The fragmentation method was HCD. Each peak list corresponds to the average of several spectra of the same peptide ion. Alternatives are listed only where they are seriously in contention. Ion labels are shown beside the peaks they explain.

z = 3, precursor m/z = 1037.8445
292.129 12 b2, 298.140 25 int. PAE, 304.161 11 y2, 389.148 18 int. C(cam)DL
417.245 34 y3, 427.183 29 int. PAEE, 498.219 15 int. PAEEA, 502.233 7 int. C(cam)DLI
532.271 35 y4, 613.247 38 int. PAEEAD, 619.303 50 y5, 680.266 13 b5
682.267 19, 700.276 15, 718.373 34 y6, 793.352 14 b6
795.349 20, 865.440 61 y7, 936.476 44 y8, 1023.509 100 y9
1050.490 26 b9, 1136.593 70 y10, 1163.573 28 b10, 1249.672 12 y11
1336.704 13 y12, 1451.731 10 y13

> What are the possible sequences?
YQC(cam)DLISGLLPAEEADSLISAFVSDLER
Conf.: firm

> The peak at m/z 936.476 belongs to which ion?
Peak m/z 936.476 -> y8: the last 8 residues (AFVSDLER), charge 1+.

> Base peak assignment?
It is y9 at m/z 1023.509: the last 9 residues (SAFVSDLER), charge 1+.

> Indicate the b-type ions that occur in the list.
b2, b5, b6, b9 and b10.

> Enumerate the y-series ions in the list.
y2, y3, y4, y5, y6, y7, y8, y9, y10, y11, y12 and y13.